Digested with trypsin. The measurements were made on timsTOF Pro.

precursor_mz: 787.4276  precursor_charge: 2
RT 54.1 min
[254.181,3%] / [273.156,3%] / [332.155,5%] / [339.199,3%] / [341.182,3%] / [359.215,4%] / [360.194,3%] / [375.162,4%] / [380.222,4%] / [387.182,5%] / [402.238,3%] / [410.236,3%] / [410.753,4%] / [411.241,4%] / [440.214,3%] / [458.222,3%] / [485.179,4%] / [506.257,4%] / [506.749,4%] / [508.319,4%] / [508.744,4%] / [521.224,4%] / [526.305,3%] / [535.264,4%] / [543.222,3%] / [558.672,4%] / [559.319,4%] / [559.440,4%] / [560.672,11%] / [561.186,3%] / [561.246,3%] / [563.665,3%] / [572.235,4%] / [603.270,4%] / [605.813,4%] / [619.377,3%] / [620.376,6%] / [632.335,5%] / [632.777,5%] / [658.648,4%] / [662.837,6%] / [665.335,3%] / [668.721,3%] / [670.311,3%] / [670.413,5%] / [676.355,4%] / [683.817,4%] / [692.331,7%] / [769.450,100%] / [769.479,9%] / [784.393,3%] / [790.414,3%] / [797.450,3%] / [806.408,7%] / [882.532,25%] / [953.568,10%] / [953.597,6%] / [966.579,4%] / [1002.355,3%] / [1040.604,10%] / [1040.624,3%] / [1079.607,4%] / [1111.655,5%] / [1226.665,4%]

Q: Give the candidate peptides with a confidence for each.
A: SFIDASAIPLAALER
Confidence: almost certain

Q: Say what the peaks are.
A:
y5	559.32
y7	769.45
y8	882.53
y9	953.57
y10	1040.60
y11	1111.66
y12	1226.67
b7	692.33
b6-H2O	603.27
IDAS internal	387.18

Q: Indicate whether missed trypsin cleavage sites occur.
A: No site was missed.

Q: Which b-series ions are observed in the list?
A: b7.